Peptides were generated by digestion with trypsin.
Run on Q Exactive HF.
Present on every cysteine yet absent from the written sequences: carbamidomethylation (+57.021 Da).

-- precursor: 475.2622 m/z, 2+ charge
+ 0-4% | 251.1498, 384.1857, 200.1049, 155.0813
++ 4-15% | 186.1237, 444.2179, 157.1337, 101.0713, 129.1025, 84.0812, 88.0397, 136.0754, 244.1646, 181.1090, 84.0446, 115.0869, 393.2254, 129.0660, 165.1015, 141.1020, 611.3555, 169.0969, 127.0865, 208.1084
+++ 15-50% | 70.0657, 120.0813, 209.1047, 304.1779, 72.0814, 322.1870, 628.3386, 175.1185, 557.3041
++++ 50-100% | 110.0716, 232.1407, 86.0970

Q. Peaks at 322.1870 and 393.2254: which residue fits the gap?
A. The gap comes to 71.0384. The residue that fits is alanine (A), residue mass 71.0371.

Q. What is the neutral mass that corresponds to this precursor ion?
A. Take the m/z, subtract 1.00728, multiply what remains by 2, and you get 948.510 Da.

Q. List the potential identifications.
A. ALHALPDGR, 95%

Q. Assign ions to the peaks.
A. 70.0657 immonium P, 86.0970 immonium L/I, 88.0397 immonium D, 110.0716 immonium H, 157.1337 a2, 175.1185 y1, 181.1090 HA-CO internal, 209.1047 HA internal, 232.1407 y2, 251.1498 LH internal, 304.1779 b3-H2O, 322.1870 b3, 393.2254 b4, 444.2179 y4, 557.3041 y5, 628.3386 y6

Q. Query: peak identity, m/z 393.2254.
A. What appears at m/z 393.2254 is b4, namely the first 4 residues (ALHA), charge 1+.

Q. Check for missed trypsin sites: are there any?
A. None.